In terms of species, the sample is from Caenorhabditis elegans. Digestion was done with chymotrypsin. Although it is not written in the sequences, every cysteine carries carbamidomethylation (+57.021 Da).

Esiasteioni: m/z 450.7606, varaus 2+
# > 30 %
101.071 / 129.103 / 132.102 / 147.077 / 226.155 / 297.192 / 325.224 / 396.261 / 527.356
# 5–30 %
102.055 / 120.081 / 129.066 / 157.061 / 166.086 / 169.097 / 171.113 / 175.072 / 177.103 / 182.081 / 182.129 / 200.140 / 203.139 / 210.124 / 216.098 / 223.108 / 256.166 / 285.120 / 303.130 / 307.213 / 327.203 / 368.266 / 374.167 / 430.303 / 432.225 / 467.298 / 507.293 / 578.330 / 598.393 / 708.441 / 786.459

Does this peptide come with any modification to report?
No, none to report.

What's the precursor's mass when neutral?
Evaluating 2 × (m/z − 1.00728) gives 899.507 Da.

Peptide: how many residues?
The peptide has 9 residues.

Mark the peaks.
132.102: y1 +L, 203.139: y2 +A, 430.303: y4 +KV, 527.356: y5 +P, 598.393: y6 +A, 175.072: b2 +SS, 303.130: b3 +Q, 374.167: b4 +A, 157.061: b2-H2O, 285.120: b3-H2O, 147.077: a2, 297.192: APK internal, 325.224: PKV internal, 396.261: APKV internal, 101.071: imm Q

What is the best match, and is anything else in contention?
* SSQAPKVAL: 99%

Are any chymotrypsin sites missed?
Missed sites: 0.

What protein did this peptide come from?
Malate dehydrogenase, mitochondrial (mdh-2, O02640), residues 25 to 33.

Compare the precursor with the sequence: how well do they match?
Expected m/z 450.7611; deviation -1.1 ppm.

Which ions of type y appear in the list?
y1, y2, y4, y5 and y6.